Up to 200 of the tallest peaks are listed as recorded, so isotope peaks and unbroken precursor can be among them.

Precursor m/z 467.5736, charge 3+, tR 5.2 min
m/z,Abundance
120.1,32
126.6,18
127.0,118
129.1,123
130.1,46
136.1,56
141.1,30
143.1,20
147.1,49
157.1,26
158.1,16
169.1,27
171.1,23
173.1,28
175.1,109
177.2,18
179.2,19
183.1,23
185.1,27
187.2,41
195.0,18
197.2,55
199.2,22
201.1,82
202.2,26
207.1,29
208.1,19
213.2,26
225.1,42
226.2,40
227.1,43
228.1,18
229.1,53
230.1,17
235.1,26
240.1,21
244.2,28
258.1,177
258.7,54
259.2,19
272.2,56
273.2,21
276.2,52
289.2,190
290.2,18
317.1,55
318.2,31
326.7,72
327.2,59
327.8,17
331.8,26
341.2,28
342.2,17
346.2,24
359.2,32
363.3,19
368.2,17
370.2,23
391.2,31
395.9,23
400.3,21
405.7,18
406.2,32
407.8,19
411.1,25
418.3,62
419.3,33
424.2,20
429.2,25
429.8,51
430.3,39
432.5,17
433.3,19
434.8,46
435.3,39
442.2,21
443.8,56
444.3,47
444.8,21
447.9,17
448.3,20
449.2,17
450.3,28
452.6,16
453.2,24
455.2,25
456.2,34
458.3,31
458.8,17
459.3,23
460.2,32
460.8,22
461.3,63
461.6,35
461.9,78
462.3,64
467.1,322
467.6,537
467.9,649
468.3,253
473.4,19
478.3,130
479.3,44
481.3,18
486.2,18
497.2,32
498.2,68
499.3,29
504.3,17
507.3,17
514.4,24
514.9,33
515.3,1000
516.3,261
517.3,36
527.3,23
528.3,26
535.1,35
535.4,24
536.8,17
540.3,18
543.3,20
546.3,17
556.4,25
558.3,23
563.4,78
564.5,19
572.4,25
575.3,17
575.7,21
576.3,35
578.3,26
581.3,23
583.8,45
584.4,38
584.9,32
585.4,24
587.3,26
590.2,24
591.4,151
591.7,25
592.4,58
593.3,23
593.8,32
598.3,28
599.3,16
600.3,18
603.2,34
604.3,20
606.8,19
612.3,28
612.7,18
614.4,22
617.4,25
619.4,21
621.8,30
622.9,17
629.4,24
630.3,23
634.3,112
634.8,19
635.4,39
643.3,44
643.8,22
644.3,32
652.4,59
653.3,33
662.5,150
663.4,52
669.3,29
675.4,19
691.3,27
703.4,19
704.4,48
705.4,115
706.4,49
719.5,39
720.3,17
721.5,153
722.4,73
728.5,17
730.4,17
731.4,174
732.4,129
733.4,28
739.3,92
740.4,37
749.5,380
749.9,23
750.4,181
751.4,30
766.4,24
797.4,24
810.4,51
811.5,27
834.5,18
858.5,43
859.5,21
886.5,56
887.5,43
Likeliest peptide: RAYSIASHPENR
Confidence: very high
PTMs: none | Monoisotopic mass: 1399.6957 Da | Precursor error: +2.4 ppm | Bond coverage: 9 of 11 | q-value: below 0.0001 | Order not shown by the fragments: R1-Y3
Interpreted peaks:
- y(4), 515.3
- b(7), 749.5
- y(4) isotope, 516.3
- y(2), 289.2
- y(4)++, 258.1
- b(7)-H2O, 731.4
- a(7) or y(6)-H2O, 721.5
- b(5), 591.4
- b(6), 662.5
- b(4), 478.3
- a(1), 129.1
- y(5)-H2O, 634.3
- y(1), 175.1
- y(6), 739.3
- y(3), 418.3
- y(5), 652.4
- b(8), 886.5
- Y immonium, 136.1
- b(6) isotope, 663.4
- y(7), 810.4
- b(4) isotope, 479.3
- y(6) isotope, 740.4
- y(5) isotope, 653.3
- b(3), 391.2
- y(7) isotope, 811.5

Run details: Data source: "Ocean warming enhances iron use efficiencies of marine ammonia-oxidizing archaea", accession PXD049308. Sample organism: Nitrosopumilus maritimus SCM1. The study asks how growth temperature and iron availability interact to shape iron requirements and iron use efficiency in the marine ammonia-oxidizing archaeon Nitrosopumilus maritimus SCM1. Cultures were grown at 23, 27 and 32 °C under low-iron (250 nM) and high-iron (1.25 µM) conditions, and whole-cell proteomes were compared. Recorded for this sample: strain: SCM1; material: whole cells; medium: trace metal clean medium with 1 mM ammonia. Enzyme used for proteolysis: trypsin. Instrument = Orbitrap Fusion. Fragment masses are of low resolution, good to about 0.5 m/z.